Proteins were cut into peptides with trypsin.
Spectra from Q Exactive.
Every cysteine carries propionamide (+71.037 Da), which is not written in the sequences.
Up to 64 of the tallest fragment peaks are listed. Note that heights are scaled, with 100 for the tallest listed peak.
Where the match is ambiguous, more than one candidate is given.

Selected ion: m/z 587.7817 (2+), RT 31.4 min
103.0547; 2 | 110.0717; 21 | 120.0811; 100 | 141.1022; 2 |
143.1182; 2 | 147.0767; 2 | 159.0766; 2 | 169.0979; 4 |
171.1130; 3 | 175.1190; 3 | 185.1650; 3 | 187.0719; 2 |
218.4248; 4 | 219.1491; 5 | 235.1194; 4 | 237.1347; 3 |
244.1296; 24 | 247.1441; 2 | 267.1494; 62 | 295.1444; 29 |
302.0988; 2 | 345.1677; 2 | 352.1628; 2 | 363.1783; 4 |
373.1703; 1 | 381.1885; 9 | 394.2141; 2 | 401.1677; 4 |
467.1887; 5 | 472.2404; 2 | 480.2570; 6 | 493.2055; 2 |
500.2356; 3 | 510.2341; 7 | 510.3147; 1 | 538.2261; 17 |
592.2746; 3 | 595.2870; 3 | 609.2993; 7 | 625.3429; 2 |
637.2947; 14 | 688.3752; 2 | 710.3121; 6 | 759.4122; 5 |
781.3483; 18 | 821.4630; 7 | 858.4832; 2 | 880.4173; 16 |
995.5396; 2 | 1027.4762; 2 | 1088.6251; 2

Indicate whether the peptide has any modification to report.
No reportable modification.

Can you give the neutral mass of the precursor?
With 1.00728 as the proton mass, (m/z − 1.00728) × 2 = 1173.549 Da.

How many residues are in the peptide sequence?
10 residues in total.

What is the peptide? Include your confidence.
  FFVADDVHPQ | 0.99

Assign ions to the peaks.
| m/z | ion |
|---|---|
| 110.0717 | H immonium |
| 120.0811 | F immonium |
| 143.1182 | internal VA-CO |
| 147.0767 | y1 |
| 159.0766 | internal AD-CO |
| 171.1130 | internal VA |
| 187.0719 | internal AD |
| 219.1491 | internal FV-CO |
| 235.1194 | internal HP |
| 237.1347 | internal VH |
| 244.1296 | y2 |
| 247.1441 | internal FV |
| 267.1494 | a2 |
| 295.1444 | b2 |
| 302.0988 | internal ADD |
| 352.1628 | internal DVH |
| 363.1783 | y3-H2O |
| 381.1885 | y3 |
| 394.2141 | b3 |
| 401.1677 | internal VADD |
| 467.1887 | internal DDVH |
| 480.2570 | y4 |
| 595.2870 | y5 |
| 710.3121 | y6 |
| 781.3483 | y7 |
| 880.4173 | y8 |

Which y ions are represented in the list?
y1, y2, y3, y4, y5, y6, y7 and y8.